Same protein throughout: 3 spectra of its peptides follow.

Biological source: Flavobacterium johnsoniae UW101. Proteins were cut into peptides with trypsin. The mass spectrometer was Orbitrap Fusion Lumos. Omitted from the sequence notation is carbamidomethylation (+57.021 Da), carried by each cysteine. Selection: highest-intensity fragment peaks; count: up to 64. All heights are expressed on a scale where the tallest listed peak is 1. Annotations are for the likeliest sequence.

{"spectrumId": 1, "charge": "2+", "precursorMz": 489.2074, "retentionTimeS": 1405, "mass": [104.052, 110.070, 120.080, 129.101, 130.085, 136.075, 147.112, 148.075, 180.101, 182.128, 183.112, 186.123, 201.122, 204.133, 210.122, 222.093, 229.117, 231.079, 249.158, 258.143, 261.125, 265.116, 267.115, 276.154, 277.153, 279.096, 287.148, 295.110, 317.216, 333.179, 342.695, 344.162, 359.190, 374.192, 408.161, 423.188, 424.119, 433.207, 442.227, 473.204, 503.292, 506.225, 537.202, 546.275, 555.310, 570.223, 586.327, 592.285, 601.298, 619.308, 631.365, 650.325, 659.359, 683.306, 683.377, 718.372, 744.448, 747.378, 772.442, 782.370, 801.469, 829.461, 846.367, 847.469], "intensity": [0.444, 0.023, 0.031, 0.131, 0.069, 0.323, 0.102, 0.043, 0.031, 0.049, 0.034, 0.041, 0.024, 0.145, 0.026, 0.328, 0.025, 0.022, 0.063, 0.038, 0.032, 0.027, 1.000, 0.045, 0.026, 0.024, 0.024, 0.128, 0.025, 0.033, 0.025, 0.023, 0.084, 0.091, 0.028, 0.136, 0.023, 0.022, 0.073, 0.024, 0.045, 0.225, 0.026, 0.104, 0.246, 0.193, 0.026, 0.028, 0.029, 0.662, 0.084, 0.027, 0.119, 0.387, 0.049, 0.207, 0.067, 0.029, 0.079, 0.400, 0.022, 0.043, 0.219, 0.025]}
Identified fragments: y1 +K at 147.112, y2 +E at 276.154, y3 +M(ox) at 423.188, y4 +M(ox) at 570.223, y5 +L at 683.306, y6 +Y at 846.367, b2 +MY at 295.110, y1-H2O at 129.101, y1-NH3 at 130.085, y2-H2O at 258.143, y3-CH4SO at 359.190, y4-CH4SO at 506.225, y5-CH4SO at 619.308, y6-CH4SO at 782.370, a2 at 267.115, int. YL-CO at 249.158, int. LM(ox) at 261.125, int. YL at 277.153, int. LM(ox)M(ox) at 408.161, int. M(ox)M(ox)E at 424.119, int. LM(ox)M(ox)E at 537.202, M immonium at 104.052, Y immonium at 136.075
Best match: MYLM(ox)M(ox)EK
Estimated probability: 99%
Alternative assignments: none close
Probable second peptide in the scan: FRQNLLGK, 2+, precursor 488.29. Ions: y2 at 204.133, y3 at 317.216, b4 at 546.275, b5 at 659.359, b6 at 772.442, b7 at 829.461

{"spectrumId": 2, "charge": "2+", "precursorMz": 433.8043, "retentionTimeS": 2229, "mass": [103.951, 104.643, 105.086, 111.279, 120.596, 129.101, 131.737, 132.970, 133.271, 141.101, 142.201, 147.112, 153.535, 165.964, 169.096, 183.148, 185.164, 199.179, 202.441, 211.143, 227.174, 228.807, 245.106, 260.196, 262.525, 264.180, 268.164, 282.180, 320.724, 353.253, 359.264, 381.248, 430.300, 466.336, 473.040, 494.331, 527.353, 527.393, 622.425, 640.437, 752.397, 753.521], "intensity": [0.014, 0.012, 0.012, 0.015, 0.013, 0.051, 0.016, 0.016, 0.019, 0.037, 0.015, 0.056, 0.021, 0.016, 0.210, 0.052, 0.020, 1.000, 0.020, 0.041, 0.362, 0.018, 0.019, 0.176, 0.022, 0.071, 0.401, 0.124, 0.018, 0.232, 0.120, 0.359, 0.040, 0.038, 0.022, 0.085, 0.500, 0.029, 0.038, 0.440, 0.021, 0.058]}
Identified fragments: y1 +K at 147.112, y2 +L at 260.196, y3 +V at 359.264, y4 +A at 430.300, y5 +P at 527.353, y5^2 at 264.180, y6 +L at 640.437, y6^2 at 320.724, y7 +I at 753.521, b2 +LI at 227.174, y1-H2O at 129.101, a2 at 199.179, int. PA-CO at 141.101, int. PA at 169.096, int. LP-CO at 183.148, int. LP at 211.143, int. PAV at 268.164, int. LPA at 282.180, int. LPAV at 381.248
Best match: LILPAVLK
Estimated probability: 99%
Alternative assignments: none close

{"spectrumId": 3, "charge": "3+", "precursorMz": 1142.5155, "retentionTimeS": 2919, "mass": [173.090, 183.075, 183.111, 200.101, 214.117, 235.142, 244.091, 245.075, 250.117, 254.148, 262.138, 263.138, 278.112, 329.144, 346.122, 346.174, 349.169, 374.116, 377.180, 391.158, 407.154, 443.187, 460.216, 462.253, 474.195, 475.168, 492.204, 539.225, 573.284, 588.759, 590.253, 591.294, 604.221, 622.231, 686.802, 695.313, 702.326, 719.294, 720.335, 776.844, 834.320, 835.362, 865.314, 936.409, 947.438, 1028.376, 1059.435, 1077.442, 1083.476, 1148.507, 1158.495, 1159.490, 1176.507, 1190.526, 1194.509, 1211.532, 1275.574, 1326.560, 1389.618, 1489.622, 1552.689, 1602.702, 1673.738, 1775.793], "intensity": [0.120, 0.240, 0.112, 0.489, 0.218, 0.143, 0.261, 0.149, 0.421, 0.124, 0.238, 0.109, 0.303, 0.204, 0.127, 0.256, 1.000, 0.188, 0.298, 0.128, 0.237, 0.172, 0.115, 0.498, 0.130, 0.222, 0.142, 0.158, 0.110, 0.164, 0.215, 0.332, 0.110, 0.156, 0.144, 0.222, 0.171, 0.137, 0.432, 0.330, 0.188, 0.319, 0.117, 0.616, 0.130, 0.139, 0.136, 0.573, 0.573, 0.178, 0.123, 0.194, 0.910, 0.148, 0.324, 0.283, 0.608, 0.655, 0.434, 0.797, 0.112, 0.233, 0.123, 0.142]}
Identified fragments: y2 +DK at 262.138, y3 +S at 349.169, y4 +I at 462.253, y5 +E at 591.294, y6 +E at 720.335, y7 +D at 835.362, y8 +T at 936.409, y9 +F at 1083.476, y10 +Q at 1211.532, y11 +D at 1326.560, y12 +Y at 1489.622, y13 +I at 1602.702, y14 +A at 1673.738, b2 +AQ at 200.101, b3 +E at 329.144, b4 +N at 443.187, b5 +F at 590.253, b6 +E at 719.294, b7 +D at 834.320, b9 +KD at 1077.442, b9^2 at 539.225, b10 +V at 1176.507, b10^2 at 588.759, b11 +V at 1275.574, b12 +N at 1389.618, b12^2 at 695.313, b13 +Y at 1552.689, b13^2 at 776.844, y5-H2O at 573.284, y6-H2O at 702.326, y10-NH3 at 1194.509, b2-NH3 at 183.075, b9-H2O at 1059.435, b10-H2O at 1158.495, b10-NH3 at 1159.490, b12-NH3^2 at 686.802, a10 at 1148.507, int. TA at 173.090, int. VN at 214.117, int. YV-CO at 235.142, int. EN at 244.091, int. ED at 245.075, int. NY-CO at 250.117, int. YV at 263.138, int. NY at 278.112, int. TDE at 346.122, int. DEE at 374.116, int. VNY at 377.180, int. ENF at 391.158, int. YDQ at 407.154, int. DQFT at 492.204
Best match: AQENFEDKDVVNYVTAIYDQFTDEEISDK
Estimated probability: 99%
Alternative assignments: none close

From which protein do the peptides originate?
Amidophosphoribosyltransferase (Fjoh_1130, A5FKV7).

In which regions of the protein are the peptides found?
MYLMMEK (37-43), LILPAVLK (345-352), AQENFEDKDVVNYVTAIYDQFTDEEISDK (538-566).

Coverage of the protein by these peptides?
44 of the 632 residues, or 7%.